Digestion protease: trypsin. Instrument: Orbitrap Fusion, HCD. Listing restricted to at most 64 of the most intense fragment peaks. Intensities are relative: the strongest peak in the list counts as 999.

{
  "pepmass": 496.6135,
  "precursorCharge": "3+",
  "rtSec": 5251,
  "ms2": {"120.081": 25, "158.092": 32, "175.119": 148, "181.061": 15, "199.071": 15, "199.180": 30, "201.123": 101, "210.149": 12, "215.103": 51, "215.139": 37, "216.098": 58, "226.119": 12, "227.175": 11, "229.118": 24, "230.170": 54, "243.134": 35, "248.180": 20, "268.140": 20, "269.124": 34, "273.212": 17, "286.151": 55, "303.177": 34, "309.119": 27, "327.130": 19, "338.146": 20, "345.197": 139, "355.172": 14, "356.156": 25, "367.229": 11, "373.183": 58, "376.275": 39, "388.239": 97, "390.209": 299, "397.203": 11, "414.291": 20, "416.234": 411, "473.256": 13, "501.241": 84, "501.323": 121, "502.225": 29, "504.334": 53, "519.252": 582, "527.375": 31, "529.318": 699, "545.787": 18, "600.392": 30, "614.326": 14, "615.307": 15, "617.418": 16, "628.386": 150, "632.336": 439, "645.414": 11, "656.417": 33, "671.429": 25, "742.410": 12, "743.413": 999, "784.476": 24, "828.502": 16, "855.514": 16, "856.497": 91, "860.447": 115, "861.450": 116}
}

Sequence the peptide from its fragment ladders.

The precursor ion (m/z 496.6135, charge 3+) has a neutral mass of 1486.819 Da.

In the y series, reading runs from the C-terminus and begins at water plus a proton (19.018):
y1 175.119: +156.101 = R
y2 303.177: +128.058 = Q
y3 390.209: +87.032 = S
y4 519.252: +129.043 = E
y5 632.336: +113.084 = L/I
y7 860.447: +228.111 = maybe D + L/I, or E + V, or M + P; order not shown
The last y ion falls 627.38 short of MH+, which corresponds to a gap of unknown composition

b ladder from the N-terminus, baseline proton = 1.007:
b1 345.197: +344.190 = D with the terminal +229.16
b2 416.234: +71.037 = A
b3 529.318: +113.084 = L/I
b4 628.386: +99.068 = V
b5 743.413: +115.027 = D
b6 856.497: +113.084 = L/I

The matching sequence is [TMT6plex]-DALVDIIESQR, which has a calculated mass of 1486.819 Da. The ladders do not distinguish L from I.

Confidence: confident
Explained peaks: 158.092 = y1-17, 175.119 = y1, 199.180 = internal II-28, 201.123 = internal DI-28, 215.103 = internal VD, 215.139 = internal IE-28, 216.098 = internal SQ, 227.175 = internal II, 229.118 = internal DI, 230.170 = cleaved tag, 243.134 = internal IE, 286.151 = y2-17, 303.177 = y2, 345.197 = b1, 373.183 = y3-17, 388.239 = a2, 390.209 = y3, 416.234 = b2, 501.241 = y4-18, 501.323 = a3, 502.225 = y4-17, 519.252 = y4, 529.318 = b3, 600.392 = a4, 614.326 = y5-18, 615.307 = y5-17, 628.386 = b4, 632.336 = y5, 743.413 = b5, 828.502 = a6, 856.497 = b6, 860.447 = y7, 861.450 = y7 M+1